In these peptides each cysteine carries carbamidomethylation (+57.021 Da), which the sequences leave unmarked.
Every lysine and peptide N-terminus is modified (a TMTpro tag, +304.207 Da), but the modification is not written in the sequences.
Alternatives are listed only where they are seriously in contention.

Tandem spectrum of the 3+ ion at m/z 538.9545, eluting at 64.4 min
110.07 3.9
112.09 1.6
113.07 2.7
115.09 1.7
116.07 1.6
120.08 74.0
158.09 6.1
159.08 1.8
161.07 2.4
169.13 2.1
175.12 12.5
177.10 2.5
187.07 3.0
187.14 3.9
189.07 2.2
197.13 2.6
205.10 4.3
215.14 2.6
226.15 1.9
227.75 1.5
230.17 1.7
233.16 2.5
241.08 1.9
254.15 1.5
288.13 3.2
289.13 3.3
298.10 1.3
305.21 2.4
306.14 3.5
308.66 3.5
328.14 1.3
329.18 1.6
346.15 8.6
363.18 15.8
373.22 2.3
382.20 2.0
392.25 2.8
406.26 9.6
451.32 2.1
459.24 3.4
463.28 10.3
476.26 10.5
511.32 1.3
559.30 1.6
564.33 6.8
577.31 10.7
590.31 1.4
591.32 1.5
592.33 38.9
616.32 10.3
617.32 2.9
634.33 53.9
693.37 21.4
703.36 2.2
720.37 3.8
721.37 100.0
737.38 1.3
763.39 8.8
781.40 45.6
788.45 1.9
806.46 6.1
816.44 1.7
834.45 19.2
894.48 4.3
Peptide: TGEEIFGTIGMR
Assignment confidence: 99%
Next best: n/a
Modifications: only the fixed ones
Molecular formula: C64[13C]7H116N16[15N]2O22S
Calculated mass: 1613.8408 Da
Explained intensity: 92%
Bond coverage: 10 of 11
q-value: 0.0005
Organism: Homo sapiens
Neutral mass: 1613.842 Da
Order not fixed by the main ion series: G10-M11
Annotation: 112.09 imm R-NH3 | 120.08 imm F | 158.09 y1-NH3 | 159.08 GT internal | 161.07 GM-CO internal | 175.12 y1 | 177.10 FG-CO internal | 187.07 GE internal | 187.14 TI-CO internal | 189.07 GM internal | 197.13 TI-H2O internal | 205.10 FG internal | 215.14 TI internal | 288.13 FGT-H2O internal | 289.13 y2-NH3 | 305.21 cleaved tag | 306.14 FGT internal | 308.66 y6-H2O(2+) | 329.18 GTIG internal | 346.15 y3-NH3 | 363.18 y3 | 382.20 y7-H2O(2+) | 406.26 b1 | 459.24 y4-NH3 | 463.28 b2 | 476.26 y4 | 559.30 y5-H2O | 564.33 a3 | 577.31 y5 | 592.33 b3 | 616.32 y6-H2O | 634.33 y6 | 693.37 a4 | 703.36 b4-H2O | 721.37 b4 | 763.39 y7-H2O | 781.40 y7 | 806.46 a5 | 816.44 b5-H2O | 834.45 b5 | 894.48 y8

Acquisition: Source species: Homo sapiens. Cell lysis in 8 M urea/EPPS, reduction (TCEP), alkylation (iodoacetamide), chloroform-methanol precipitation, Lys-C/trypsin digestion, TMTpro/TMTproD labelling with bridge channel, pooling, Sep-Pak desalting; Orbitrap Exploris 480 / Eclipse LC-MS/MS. Sample details: material: cells. Proteins were cut into peptides with trypsin. Fragmentation was carried out by HCD.